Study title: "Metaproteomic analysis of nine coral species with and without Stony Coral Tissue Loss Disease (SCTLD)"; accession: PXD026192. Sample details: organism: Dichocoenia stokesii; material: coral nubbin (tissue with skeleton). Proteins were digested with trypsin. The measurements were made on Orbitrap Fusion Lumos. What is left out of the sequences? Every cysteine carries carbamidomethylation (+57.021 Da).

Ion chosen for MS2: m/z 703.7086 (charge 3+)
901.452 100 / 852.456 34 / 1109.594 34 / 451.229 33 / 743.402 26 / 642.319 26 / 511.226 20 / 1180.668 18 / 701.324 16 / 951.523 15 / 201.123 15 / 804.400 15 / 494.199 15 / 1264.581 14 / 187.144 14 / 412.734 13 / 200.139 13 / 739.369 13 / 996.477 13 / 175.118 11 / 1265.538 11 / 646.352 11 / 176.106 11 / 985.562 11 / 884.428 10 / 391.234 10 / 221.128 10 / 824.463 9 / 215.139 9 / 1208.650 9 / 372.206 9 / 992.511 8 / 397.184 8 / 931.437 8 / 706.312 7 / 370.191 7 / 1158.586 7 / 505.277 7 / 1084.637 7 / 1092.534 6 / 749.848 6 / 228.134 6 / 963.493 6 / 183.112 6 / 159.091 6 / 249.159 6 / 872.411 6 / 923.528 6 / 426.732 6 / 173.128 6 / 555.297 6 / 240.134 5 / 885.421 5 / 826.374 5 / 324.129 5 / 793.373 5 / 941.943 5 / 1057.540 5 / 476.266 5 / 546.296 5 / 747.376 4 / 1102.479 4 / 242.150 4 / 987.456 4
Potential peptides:
1) IQREDPLVTGVPGNQNPFK, probability 99%
Formula: C93H149N27O29
Calculated monoisotopic mass: 2108.1015 Da
Bond coverage: 12 of 18
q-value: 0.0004
Fragment ions: {"y8+": 901.452, "b7+": 852.456, "b10+": 1109.594, "y8++": 451.229, "b5+": 642.319, "int. PGNQN": 511.226, "a11+": 1180.668, "b8+": 951.523, "int. VT": 201.123, "y7+": 804.400, "b6+": 739.369, "y8-NH3+": 884.428, "y3+": 391.234, "a7+": 824.463, "b11+": 1208.650, "int. PGNQ": 397.184, "b6++": 370.191, "y11+": 1158.586, "y4+": 505.277, "int. VT-H2O": 183.112, "a8+": 923.528, "b7++": 426.732, "int. VT-CO": 173.128, "b10++": 555.297, "y10+": 1057.540, "b8++": 476.266, "b10-H2O++": 546.296, "y6+": 747.376, "b2+": 242.150}